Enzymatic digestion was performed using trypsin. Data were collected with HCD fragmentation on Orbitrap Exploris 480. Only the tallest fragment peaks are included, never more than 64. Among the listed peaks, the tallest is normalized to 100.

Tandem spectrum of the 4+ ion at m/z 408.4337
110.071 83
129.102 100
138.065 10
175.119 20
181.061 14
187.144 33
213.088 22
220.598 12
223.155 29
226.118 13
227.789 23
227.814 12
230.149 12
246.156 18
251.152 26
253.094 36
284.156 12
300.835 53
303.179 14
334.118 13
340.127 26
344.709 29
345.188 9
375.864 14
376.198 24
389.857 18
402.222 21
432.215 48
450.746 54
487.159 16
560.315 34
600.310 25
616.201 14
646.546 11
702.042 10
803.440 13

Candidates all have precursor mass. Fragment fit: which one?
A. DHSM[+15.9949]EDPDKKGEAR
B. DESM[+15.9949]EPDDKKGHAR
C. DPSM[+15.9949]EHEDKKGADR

It is A, DHSM[+15.9949]EDPDKKGEAR. For the b and y ions, the match counts are 13 for A, 2 for B and 2 for C.

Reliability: 99%
Fragment annotation: {"110.071": "imm H", "175.119": "y1", "213.088": "int. DP", "246.156": "y2", "253.094": "b2", "300.835": "y8+++", "340.127": "b3", "344.709": "y6++", "402.222": "y7++", "432.215": "y4", "450.746": "y8++", "487.159": "b4", "560.315": "y5", "616.201": "b5", "803.440": "y7"}